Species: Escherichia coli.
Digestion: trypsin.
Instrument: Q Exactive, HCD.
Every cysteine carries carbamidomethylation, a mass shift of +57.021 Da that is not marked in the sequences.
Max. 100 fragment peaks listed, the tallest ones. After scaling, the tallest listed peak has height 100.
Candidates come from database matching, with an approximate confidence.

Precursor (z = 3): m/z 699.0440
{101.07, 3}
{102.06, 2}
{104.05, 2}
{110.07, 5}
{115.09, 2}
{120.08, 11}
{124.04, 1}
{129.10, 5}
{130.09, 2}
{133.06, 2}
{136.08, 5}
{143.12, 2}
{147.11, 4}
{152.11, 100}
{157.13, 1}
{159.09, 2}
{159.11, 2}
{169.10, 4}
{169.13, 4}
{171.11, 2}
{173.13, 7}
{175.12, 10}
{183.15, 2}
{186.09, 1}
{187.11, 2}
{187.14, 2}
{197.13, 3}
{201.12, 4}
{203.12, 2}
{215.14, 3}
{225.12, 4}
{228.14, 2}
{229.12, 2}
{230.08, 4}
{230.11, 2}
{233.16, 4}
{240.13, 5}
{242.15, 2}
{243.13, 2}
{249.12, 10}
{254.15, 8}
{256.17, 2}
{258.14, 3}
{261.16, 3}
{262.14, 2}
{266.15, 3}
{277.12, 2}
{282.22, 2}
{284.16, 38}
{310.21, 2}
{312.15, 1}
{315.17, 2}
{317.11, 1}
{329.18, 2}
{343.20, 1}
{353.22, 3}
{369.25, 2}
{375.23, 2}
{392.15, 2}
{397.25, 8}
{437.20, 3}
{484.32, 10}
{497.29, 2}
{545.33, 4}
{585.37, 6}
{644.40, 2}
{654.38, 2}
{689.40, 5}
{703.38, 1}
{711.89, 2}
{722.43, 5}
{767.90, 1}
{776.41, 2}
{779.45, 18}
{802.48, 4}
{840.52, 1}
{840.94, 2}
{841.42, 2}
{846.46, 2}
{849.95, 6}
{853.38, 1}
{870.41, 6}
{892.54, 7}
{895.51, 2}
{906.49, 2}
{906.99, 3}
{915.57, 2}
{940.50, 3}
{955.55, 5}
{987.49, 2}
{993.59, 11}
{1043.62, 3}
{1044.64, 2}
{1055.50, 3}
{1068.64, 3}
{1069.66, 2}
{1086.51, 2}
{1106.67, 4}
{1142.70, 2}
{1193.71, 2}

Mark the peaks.
b2: 284.16
y7: 779.45
y9: 993.59
imm(F): 120.08
y1: 175.12
y4: 484.32
b3: 397.25
y8: 892.54
y5: 585.37
y15++: 849.95
imm(H): 110.07
y6: 722.43
y10: 1106.67
y16++ isotope: 906.99
b2-H2O: 266.15
y14++: 776.41
y11: 1193.71
y15-H2O++: 840.94
internal NSL: 315.17
a2: 256.17
y13++: 711.89
y16++: 906.49
internal PLV: 310.21
internal FED: 392.15
y9++: 497.29
imm(E): 102.06
a3: 369.25
y12++: 654.38
internal DNS: 317.11
y13-NH3++: 703.38
y14-NH3++: 767.90

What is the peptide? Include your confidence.
SK(+68.03)IFEDNSLTIGHTPLVR - 99%

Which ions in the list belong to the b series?
b2 and b3.